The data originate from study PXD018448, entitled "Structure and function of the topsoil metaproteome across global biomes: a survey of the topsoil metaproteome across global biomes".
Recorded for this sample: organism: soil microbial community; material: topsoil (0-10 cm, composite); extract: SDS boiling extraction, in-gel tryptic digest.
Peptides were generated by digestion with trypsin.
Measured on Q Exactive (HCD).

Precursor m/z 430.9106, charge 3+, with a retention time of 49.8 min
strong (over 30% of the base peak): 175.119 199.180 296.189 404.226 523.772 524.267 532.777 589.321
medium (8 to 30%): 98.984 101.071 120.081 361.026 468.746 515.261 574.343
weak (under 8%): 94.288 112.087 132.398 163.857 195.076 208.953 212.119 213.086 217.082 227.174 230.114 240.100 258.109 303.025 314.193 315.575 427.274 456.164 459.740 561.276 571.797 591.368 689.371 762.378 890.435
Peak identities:
175.119,y1
591.368,y4
296.189,y4++
404.226,y6++
468.746,y7++
532.777,y8++
589.321,y9++
227.174,b2
314.193,y2-NH3
427.274,y3-NH3
574.343,y4-NH3
689.371,y5-NH3
459.740,y7-H2O++
523.772,y8-H2O++
524.267,y8-NH3++
199.180,a2
217.082,internal-TD
230.114,internal-QE-CO
258.109,internal-QE
101.071,immonium Q
112.087,immonium R-NH3
120.081,immonium F
Putative IDs:
1) LIQETDFLRR: 99%
Modifications: none
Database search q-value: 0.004
Neutral mass: 1289.710 Da
Termini: one end was not made by the enzyme